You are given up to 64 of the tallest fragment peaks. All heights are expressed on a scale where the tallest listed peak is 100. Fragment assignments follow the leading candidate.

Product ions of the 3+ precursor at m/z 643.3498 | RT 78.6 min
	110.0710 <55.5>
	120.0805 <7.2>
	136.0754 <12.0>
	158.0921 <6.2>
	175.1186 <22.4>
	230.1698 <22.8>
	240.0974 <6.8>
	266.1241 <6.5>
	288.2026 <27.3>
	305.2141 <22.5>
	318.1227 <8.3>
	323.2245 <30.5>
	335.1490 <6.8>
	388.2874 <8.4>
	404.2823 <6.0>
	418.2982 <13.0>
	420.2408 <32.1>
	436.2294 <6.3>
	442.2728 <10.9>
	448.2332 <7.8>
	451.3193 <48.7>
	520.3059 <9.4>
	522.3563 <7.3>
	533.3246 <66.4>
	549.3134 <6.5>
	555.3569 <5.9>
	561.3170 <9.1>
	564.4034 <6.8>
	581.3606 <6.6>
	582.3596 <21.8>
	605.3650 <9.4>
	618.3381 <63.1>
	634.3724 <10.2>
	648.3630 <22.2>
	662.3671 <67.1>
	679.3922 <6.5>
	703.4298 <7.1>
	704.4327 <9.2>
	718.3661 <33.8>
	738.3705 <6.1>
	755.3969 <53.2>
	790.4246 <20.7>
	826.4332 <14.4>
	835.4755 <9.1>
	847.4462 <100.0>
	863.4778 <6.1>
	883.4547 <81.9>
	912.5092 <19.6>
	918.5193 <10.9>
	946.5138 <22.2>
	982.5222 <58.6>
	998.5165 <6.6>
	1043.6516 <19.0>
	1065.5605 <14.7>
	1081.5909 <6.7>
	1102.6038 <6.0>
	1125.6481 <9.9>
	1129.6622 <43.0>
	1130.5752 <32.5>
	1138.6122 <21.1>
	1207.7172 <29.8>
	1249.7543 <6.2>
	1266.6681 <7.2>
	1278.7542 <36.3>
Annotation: b(5) (847.4462), y(8) (883.4547), b(3) (662.3671), b(2) (533.3246), y(5) (618.3381), y(9) (982.5222), H immonium (110.0710), y(6) (755.3969), b(1) (420.2408), intact tag (305.2141), y(1) (175.1186), b(6) (946.5138), y(11) (1138.6122), b(4) (790.4246), y(7) (826.4332), a(6) (918.5193), a(3) (634.3724), y(4) (561.3170), y(2)-17 (318.1227), y(3) (448.2332), y(12) (1266.6681), y(2) (335.1490), y(10) (1081.5909), internal GAH (266.1241), y(1)-17 (158.0921), y(6)-17 (738.3705), b(8) (1102.6038)
Putative IDs:
* [TMTpro]-DLEQGVVGAHGLLC[Carbamidomethyl]R: 99%
Elemental formula: C76[13C]7H139N23[15N]2O25S; Monoisotopic mass: 1927.0270 Da; Precursor mass error: +0.3 ppm; Intensity explained: 58%; Backbone bonds with an ion: 14 of 14; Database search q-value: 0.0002; Neutral mass: 1927.028 Da

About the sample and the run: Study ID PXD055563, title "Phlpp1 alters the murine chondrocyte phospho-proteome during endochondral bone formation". The sample was prepared from Mus musculus. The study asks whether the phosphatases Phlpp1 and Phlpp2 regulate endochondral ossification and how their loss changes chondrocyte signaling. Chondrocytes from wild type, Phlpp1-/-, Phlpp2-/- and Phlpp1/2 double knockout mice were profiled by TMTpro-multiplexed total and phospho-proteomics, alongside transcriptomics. Conditions of this sample: material: chondrocytes; extract: total protein (unenriched); fraction: 01. Proteins were subjected to digestion with trypsin. Run on Orbitrap Fusion Lumos.